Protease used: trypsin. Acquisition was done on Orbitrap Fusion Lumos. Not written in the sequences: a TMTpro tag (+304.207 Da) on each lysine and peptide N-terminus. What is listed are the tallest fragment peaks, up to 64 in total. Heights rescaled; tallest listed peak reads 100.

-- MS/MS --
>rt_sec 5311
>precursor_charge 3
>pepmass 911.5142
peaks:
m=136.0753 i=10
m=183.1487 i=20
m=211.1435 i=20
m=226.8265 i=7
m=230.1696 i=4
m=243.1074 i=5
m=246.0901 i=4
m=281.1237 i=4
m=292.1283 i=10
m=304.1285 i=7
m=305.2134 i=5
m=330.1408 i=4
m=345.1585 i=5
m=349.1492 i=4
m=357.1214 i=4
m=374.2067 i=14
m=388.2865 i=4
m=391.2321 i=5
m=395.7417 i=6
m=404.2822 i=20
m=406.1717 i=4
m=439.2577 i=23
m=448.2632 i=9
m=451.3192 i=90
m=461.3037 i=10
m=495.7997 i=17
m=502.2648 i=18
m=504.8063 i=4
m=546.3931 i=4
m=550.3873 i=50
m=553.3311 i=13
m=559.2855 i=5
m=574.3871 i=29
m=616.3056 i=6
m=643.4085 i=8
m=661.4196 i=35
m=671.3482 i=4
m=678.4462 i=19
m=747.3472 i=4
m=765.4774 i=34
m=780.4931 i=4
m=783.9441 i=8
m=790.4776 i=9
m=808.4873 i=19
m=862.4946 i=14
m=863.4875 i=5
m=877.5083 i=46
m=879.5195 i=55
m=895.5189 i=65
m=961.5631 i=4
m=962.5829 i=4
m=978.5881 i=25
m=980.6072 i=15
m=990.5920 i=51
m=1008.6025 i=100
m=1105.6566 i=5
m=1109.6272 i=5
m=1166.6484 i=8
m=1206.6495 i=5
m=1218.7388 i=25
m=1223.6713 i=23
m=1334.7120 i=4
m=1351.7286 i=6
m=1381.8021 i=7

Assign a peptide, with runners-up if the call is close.
* VGLSFSLPIYQGGMVNSQVK - 0.99

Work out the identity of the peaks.
136.0753 (Imm-Y) | 183.1487 (internal LP-CO) | 211.1435 (internal LP) | 243.1074 (internal QGG) | 246.0901 (internal GGM) | 292.1283 (internal YQ) | 305.2134 (cleaved tag) | 330.1408 (internal NSQ) | 345.1585 (internal MVN) | 349.1492 (internal YQG) | 374.2067 (internal PIY) | 404.2822 (b1) | 406.1717 (internal YQGG) | 451.3192 (y1) | 461.3037 (b2) | 502.2648 (internal PIYQ) | 546.3931 (a3) | 550.3873 (y2) | 559.2855 (internal PIYQG) | 574.3871 (b3) | 616.3056 (internal PIYQGG) | 643.4085 (b4-H2O) | 661.4196 (b4) | 678.4462 (y3) | 765.4774 (y4) | 780.4931 (a5) | 790.4776 (b5-H2O) | 808.4873 (b5) | 862.4946 (y5-NH3) | 877.5083 (b6-H2O) | 879.5195 (y5) | 895.5189 (b6) | 961.5631 (y6-NH3) | 978.5881 (y6) | 980.6072 (a7) | 990.5920 (b7-H2O) | 1008.6025 (b7) | 1105.6566 (b8) | 1109.6272 (y7) | 1166.6484 (y8) | 1206.6495 (y9-NH3) | 1218.7388 (b9) | 1223.6713 (y9) | 1334.7120 (y10-NH3) | 1351.7286 (y10) | 1381.8021 (b10)

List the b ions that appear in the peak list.
b1, b2, b3, b4, b5, b6, b7, b8, b9 and b10.

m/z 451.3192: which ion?
Assignment for m/z 451.3192: y1, i.e. the last residue (K), charge 1+.

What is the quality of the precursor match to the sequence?
m/z calculated: 911.5149. Resulting error: -0.7 ppm.